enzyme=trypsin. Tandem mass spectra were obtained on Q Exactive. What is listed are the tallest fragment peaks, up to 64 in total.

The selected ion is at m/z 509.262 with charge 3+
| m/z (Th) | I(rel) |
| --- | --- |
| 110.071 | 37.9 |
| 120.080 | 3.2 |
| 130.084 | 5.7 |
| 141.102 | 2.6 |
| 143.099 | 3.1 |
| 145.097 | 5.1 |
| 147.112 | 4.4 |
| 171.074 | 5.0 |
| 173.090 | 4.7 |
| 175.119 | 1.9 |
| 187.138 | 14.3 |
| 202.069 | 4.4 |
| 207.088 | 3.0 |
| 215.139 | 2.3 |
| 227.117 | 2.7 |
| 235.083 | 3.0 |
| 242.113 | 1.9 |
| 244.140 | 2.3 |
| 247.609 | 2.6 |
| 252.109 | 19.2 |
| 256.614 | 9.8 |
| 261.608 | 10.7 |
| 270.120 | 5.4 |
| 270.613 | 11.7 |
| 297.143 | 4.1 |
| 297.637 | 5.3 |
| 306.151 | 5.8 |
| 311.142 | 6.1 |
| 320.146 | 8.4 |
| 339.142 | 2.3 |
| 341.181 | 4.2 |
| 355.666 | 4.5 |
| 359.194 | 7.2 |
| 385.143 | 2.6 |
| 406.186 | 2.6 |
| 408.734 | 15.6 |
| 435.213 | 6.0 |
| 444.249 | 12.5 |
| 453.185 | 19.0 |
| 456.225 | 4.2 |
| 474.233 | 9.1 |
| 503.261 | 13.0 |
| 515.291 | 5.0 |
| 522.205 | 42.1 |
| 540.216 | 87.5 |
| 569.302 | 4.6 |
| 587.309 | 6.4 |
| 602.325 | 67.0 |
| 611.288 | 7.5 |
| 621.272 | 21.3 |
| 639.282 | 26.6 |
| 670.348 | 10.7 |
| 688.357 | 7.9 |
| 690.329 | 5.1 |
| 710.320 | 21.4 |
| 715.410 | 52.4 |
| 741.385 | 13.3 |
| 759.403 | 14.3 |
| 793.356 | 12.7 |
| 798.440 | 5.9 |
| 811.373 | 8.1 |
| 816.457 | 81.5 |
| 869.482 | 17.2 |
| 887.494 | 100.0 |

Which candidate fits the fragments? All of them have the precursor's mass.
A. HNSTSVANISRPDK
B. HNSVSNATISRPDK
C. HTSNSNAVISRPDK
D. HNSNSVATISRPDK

D. The matched b and y ions number 10 for A, 18 for B, 8 for C and 21 for D.

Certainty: 0.99
Peaks accounted for: H immonium 110.07, y1 147.11, int TI 215.14, b2-NH3 235.08, int SR 244.14, b2 252.11, b5-H2O 2+ 261.61, b5 2+ 270.61, a3 311.14, b6 2+ 320.15, b3 339.14, y3-H2O 341.18, b7 2+ 355.67, y3 359.19, b8 2+ 406.19, y7 2+ 408.73, y8 2+ 444.25, b4 453.19, precursor-H2O 3+ 503.26, y4 515.29, b5-H2O 522.21, b5 540.22, y5 602.33, a6 611.29, b6-H2O 621.27, b6 639.28, b13 2+ 690.33, b7 710.32, y6 715.41, b8-H2O 793.36, y7-H2O 798.44, b8 811.37, y7 816.46, y8-H2O 869.48, y8 887.49